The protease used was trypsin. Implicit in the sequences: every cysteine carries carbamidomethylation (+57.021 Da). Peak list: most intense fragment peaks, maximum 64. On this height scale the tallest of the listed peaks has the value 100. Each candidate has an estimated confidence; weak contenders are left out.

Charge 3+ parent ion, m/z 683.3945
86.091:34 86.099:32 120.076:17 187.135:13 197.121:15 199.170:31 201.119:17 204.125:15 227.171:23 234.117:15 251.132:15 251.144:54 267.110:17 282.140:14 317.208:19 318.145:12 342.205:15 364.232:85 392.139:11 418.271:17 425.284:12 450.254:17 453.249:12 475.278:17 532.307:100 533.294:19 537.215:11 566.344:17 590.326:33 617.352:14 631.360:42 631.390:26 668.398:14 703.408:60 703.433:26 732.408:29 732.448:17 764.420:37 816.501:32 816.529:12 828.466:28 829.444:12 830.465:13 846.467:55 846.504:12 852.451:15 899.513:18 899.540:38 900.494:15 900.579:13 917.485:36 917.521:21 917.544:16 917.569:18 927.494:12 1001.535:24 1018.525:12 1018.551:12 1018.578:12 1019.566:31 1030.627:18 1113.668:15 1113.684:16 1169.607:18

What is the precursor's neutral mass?
The expression (m/z − 1.00728) × 3 evaluates to 2047.162 Da.

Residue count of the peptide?
Peptide length = 20 residues.

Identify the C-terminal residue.
Lysine [K].

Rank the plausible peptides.
1) LHLPEILTLTANTVGGTLGK 0.99

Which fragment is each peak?
317.21 is y3, 418.27 is y4, 475.28 is y5, 532.31 is y6, 631.39 is y7, 732.41 is y8, 846.47 is y9, 917.52 is y10, 1018.55 is y11, 899.51 is y18^2+, 251.14 is b2, 364.23 is b3, 590.33 is b5, 703.41 is b6, 816.50 is b7, 917.54 is b8, 1030.63 is b9, 566.34 is b10^2+, 201.12 is y4-NH3^2+, 828.47 is y9-H2O, 829.44 is y9-NH3, 900.49 is y10-NH3, 1001.54 is y11-NH3, 899.54 is b8-H2O, 450.25 is b8-H2O^2+, 1113.67 is b10-H2O, 86.10 is a1, 227.17 is int. IL

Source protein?
L-lactate permease (HK440_01605, A0AAE7ARE4, Helicobacter pylori), residues 475 to 494 (shared; other genes: 10).